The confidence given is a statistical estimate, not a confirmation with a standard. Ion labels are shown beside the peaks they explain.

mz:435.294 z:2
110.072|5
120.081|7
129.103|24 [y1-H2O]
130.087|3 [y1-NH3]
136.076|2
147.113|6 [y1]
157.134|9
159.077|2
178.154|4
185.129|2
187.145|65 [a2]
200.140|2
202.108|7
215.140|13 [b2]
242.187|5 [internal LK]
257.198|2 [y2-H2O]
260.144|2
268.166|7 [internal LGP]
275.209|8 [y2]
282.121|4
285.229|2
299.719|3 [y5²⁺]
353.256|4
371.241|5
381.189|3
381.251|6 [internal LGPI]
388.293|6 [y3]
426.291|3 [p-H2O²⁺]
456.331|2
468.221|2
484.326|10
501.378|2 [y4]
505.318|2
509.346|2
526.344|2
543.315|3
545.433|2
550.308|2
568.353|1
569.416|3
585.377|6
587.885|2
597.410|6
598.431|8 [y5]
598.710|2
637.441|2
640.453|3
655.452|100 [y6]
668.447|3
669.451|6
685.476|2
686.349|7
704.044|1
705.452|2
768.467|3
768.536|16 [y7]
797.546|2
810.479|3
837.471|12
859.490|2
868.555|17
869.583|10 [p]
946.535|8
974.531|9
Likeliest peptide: TLGPILKK (99%)
PTMs: none; Formula: C41H76N10O10; Monoisotopic mass: 868.5746 Da; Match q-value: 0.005; Source protein: Interferon-related developmental regulator 1 (IFRD1, O00458); Taxon: Homo sapiens; Measured neutral mass: 868.573 Da; Order not fixed by the main ion series: none

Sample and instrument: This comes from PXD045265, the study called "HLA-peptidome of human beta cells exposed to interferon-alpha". This one is from Homo sapiens. Immunopeptidomics of the human ECN90 beta-cell line, resting or exposed to interferon-alpha, to see how the cytokine changes the HLA class I peptide repertoire. Only interferon-alpha-treated runs are present in this subset, with biological replicates split into odd and even HPLC fractions. The sample: strain: ECN90 beta-cell line; material: pancreatic beta cells; treatment: interferon-alpha; fraction: even HPLC fractions pool. Protease digestion: not performed. Run on Q Exactive HF.